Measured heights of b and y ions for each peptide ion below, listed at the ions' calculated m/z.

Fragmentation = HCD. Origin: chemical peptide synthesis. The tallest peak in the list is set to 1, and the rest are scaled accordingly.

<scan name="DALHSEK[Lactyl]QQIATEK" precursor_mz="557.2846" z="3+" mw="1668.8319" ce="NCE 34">
<moz>147.1128 187.0713 219.1108 276.1554 300.1554 377.2031 409.2243 427.2061 437.2143 448.2402 491.2354 524.2463 555.2647 561.3243 653.2889 685.8492 689.3828 817.4414 853.4050 981.4636 1109.5222 1233.6321</moz>
<rel_int>0.48 0.20 0.03 0.27 0.02 0.48 0.11 0.22 0.39 1.00 0.14 0.23 0.09 0.70 0.42 0.03 0.34 0.12 0.57 0.25 0.13 0.04</rel_int>
<label>"y(1)" "b(2)" "b(4)(2+)" "y(2)" "b(3)" "y(3)" "y(7)(2+)" "b(7)(2+)" "b(4)" "y(4)" "b(8)(2+)" "b(5)" "b(9)(2+)" "y(5)" "b(6)" "y(11)(2+)" "y(6)" "y(7)" "b(7)" "b(8)" "b(9)" "y(10)"</label>
</scan>

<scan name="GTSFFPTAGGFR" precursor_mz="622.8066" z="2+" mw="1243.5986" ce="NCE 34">
<moz>159.0764 175.1190 246.1084 353.1876 379.2088 393.1768 426.7218 436.2303 507.2674 608.3151 705.3679 852.4363 999.5047 1086.5367</moz>
<rel_int>0.04 0.17 0.01 0.08 0.01 0.01 0.02 0.04 0.07 0.11 1.00 0.29 0.06 0.05</rel_int>
<label>"b(2)" "y(1)" "b(3)" "y(7)(2+)" "y(3)" "b(4)" "y(8)(2+)" "y(4)" "y(5)" "y(6)" "y(7)" "y(8)" "y(9)" "y(10)"</label>
</scan>

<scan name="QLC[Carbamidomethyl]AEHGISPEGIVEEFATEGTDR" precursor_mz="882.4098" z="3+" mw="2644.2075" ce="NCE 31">
<moz>175.1190 242.1499 290.1459 391.1936 402.1806 448.2150 455.2160 577.2576 611.7797 640.2904 678.3053 712.3386 739.3192 746.3666 749.3424 796.3406 825.3863 875.4092 896.4108 909.4247 948.9435 953.9551 996.4567 1025.4534 1093.5095 1154.4960 1202.5397 1253.5645 1279.5736 1366.6486 1392.6576 1423.6699 1491.7261 1649.7654</moz>
<rel_int>0.80 0.20 0.18 0.09 0.03 0.64 0.12 0.35 0.05 0.48 0.58 0.04 0.16 0.25 0.97 0.03 0.09 0.14 0.72 0.14 0.14 0.03 0.41 0.26 0.05 1.00 0.09 0.56 0.16 0.08 0.12 0.22 0.02 0.04</rel_int>
<label>"y(1)" "b(2)" "y(2)" "y(3)" "b(3)" "y(4)" "b(8)(2+)" "y(5)" "b(11)(2+)" "b(12)(2+)" "y(6)" "y(13)(2+)" "b(6)" "b(14)(2+)" "y(7)" "b(7)" "y(15)(2+)" "b(16)(2+)" "y(8)" "b(8)" "b(17)(2+)" "y(18)(2+)" "b(9)" "y(9)" "b(10)" "y(10)" "y(22)(2+)" "y(11)" "b(12)" "y(12)" "b(13)" "y(13)" "b(14)" "y(15)"</label>
</scan>

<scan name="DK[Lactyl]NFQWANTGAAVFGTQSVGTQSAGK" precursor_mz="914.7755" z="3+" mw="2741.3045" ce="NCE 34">
<moz>147.1128 181.6053 204.1343 275.1714 316.1503 362.2034 430.1932 446.2034 490.2620 577.2617 589.2673 591.3097 648.3311 705.3203 747.3995 834.4316 891.3995 962.4366 1063.5378 1120.5593 1177.5272 1267.6277</moz>
<rel_int>0.55 0.28 0.32 0.26 0.61 0.42 0.45 0.08 0.15 0.28 0.15 0.21 1.00 0.23 0.36 0.46 0.24 0.11 0.10 0.45 0.14 0.41</rel_int>
<label>"y(1)" "y(4)(2+)" "y(2)" "y(3)" "b(2)" "y(4)" "b(3)" "b(6)(2+)" "y(5)" "b(4)" "b(9)(2+)" "y(6)" "y(7)" "b(5)" "y(8)" "y(9)" "b(6)" "b(7)" "y(11)" "y(12)" "b(9)" "y(13)"</label>
</scan>

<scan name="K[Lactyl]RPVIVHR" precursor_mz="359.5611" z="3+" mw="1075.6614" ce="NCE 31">
<moz>156.5926 175.1190 179.1159 206.1268 227.6423 262.6688 277.1765 312.1779 333.7185 357.2245 360.7294 383.2527 411.2463 438.7800 451.7822 454.2773 524.3303 553.3456 623.3987 666.4297 720.4515 765.4981</moz>
<rel_int>0.10 0.39 0.03 0.19 0.02 0.07 0.10 0.62 0.03 0.16 0.02 0.01 1.00 0.02 0.01 0.02 0.27 0.90 0.04 0.33 0.01 0.03</rel_int>
<label>"y(2)(2+)" "y(1)" "b(2)(2+)" "y(3)(2+)" "b(3)(2+)" "y(4)(2+)" "b(4)(2+)" "y(2)" "b(5)(2+)" "b(2)" "y(6)(2+)" "b(6)(2+)" "y(3)" "y(7)(2+)" "b(7)(2+)" "b(3)" "y(4)" "b(4)" "y(5)" "b(5)" "y(6)" "b(6)"</label>
</scan>

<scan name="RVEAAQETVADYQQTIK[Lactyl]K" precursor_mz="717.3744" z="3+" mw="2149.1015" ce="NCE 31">
<moz>147.1128 256.1768 328.1797 347.2289 385.2194 392.7010 409.2425 443.2249 456.2565 460.3130 527.2936 548.2877 561.3607 583.8062 585.7911 633.3405 655.3522 689.4192 784.3948 817.4778 885.4424 980.5411 984.5109 1002.5052 1055.5480 1095.5681 1166.6052 1170.5750 1265.6736 1333.6383 1803.8872</moz>
<rel_int>0.80 0.08 0.07 1.00 0.06 0.22 0.06 0.16 0.16 0.21 0.51 0.14 0.18 0.02 0.03 0.05 0.57 0.34 0.47 0.20 0.57 0.31 0.35 0.01 0.09 0.32 0.55 0.39 0.04 0.03 0.03</rel_int>
<label>"y(1)" "b(2)" "b(6)(2+)" "y(2)" "b(3)" "b(7)(2+)" "y(6)(2+)" "b(8)(2+)" "b(4)" "y(3)" "b(5)" "y(8)(2+)" "y(4)" "y(9)(2+)" "b(11)(2+)" "y(10)(2+)" "b(6)" "y(5)" "b(7)" "y(6)" "b(8)" "y(7)" "b(9)" "b(17)(2+)" "b(10)" "y(8)" "y(9)" "b(11)" "y(10)" "b(12)" "b(16)"</label>
</scan>

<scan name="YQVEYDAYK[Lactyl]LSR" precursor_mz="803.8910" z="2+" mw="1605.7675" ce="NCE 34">
<moz>175.1190 262.1510 292.1292 375.2350 391.1976 520.2402 575.3511 738.4145 809.4516 924.4785 1087.5419 1216.5845 1315.6528</moz>
<rel_int>0.23 0.09 0.95 0.09 0.11 0.03 0.12 0.12 0.45 0.38 0.57 0.74 1.00</rel_int>
<label>"y(1)" "y(2)" "b(2)" "y(3)" "b(3)" "b(4)" "y(4)" "y(5)" "y(6)" "y(7)" "y(8)" "y(9)" "y(10)"</label>
</scan>

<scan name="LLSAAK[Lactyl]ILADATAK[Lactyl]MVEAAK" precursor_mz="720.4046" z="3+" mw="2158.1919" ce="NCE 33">
<moz>145.0972 147.1128 218.1499 227.1754 289.1870 314.2074 328.7025 385.2445 418.2296 424.7310 456.2816 460.2495 510.7733 517.2980 648.3385 656.3978 769.4818 848.4546 882.5659 919.4917 971.5319 1020.5394 1068.6299 1091.5765 1206.6035 1277.6406 1390.7246</moz>
<rel_int>0.09 0.40 0.27 0.58 0.42 0.39 0.10 0.26 0.56 0.19 0.25 0.08 0.06 0.52 1.00 0.88 0.63 0.92 0.16 0.88 0.25 0.47 0.11 0.17 0.32 0.34 0.18</rel_int>
<label>"y(3)(2+)" "y(1)" "y(2)" "b(2)" "y(3)" "b(3)" "b(6)(2+)" "b(4)" "y(4)" "y(7)(2+)" "b(5)" "y(8)(2+)" "y(9)(2+)" "y(5)" "y(6)" "b(6)" "b(7)" "y(7)" "b(8)" "y(8)" "b(18)(2+)" "y(9)" "b(10)" "y(10)" "y(11)" "y(12)" "y(13)"</label>
</scan>

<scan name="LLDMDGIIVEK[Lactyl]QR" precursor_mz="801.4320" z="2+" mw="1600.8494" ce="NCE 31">
<moz>175.1190 227.1754 303.1775 342.2024 473.2428 503.2936 588.2698 632.3362 645.2913 731.4046 758.3753 844.4887 871.4594 957.5728 970.5278 1014.5942 1129.6212 1260.6616 1375.6886 1488.7727</moz>
<rel_int>0.33 0.37 0.23 0.72 0.03 0.33 0.08 0.37 0.15 0.64 0.10 1.00 0.01 0.16 0.01 0.51 0.41 0.21 0.34 0.02</rel_int>
<label>"y(1)" "b(2)" "y(2)" "b(3)" "b(4)" "y(3)" "b(5)" "y(4)" "b(6)" "y(5)" "b(7)" "y(6)" "b(8)" "y(7)" "b(9)" "y(8)" "y(9)" "y(10)" "y(11)" "y(12)"</label>
</scan>

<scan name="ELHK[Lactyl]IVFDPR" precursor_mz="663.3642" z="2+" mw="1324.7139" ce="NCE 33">
<moz>175.1190 243.1339 272.1717 380.1928 534.2671 542.3009 580.3090 633.3355 693.3930 746.4196 792.4614 939.5298 946.5356 1054.5568 1083.5946</moz>
<rel_int>0.17 0.01 1.00 0.12 0.01 0.01 0.14 0.03 0.07 0.03 0.04 0.01 0.06 0.04 0.02</rel_int>
<label>"y(1)" "b(2)" "y(2)" "b(3)" "y(4)" "y(8)(2+)" "b(4)" "y(5)" "b(5)" "y(6)" "b(6)" "b(7)" "y(7)" "b(8)" "y(8)"</label>
</scan>

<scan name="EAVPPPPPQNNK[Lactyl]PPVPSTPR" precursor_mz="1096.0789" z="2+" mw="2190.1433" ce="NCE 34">
<moz>175.1190 201.0870 272.1717 300.1554 557.3042 752.3994 753.4254 800.9257 849.4521 897.9785 946.5049 1503.7914 1600.8442 1697.8970</moz>
<rel_int>0.25 0.26 0.20 0.09 0.77 0.20 0.22 0.86 1.00 0.37 0.20 0.22 0.19 0.31</rel_int>
<label>"y(1)" "b(2)" "y(2)" "b(3)" "y(5)" "y(13)(2+)" "y(7)" "y(14)(2+)" "y(15)(2+)" "y(16)(2+)" "y(17)(2+)" "y(13)" "y(14)" "y(15)"</label>
</scan>